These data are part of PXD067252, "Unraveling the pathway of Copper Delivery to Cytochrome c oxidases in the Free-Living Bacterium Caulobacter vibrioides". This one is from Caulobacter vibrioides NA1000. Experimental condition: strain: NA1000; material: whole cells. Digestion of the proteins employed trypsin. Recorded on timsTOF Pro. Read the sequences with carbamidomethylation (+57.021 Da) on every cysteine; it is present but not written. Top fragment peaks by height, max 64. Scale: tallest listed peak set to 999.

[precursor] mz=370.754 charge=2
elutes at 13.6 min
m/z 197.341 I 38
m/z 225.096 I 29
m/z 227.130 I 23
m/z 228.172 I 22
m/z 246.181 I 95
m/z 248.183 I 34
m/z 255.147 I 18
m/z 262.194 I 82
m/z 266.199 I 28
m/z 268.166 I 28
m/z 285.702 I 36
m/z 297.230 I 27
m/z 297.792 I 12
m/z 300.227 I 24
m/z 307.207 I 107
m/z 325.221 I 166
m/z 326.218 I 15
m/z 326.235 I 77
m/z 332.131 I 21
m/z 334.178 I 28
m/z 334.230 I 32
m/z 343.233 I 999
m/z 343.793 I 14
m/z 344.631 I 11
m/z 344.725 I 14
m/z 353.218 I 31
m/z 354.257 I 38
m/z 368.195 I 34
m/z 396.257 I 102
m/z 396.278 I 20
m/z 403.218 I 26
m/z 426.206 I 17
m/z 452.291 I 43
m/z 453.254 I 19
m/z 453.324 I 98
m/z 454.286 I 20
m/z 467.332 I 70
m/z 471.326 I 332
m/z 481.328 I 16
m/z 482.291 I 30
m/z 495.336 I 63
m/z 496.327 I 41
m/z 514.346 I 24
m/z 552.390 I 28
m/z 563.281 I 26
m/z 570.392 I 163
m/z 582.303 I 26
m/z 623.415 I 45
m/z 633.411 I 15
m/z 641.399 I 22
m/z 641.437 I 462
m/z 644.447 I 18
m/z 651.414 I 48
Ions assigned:
246.181,y2 +VK
343.233,y3 +P
471.326,y4 +K
570.392,y5 +V
285.702,y5++
641.437,y6 +A
495.336,b5
228.172,y2-H2O
325.221,y3-H2O
467.332,a5
Call: VAVKPVK [98%]
Formula: C35H65N9O8
Theoretical neutral mass: 739.4956 Da
Explained intensity: 62%
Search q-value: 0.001
From protein: GTPase Der (der, A0A0H3CA55)
Protein positions: 501-507
Order not shown by the fragments: V6-K7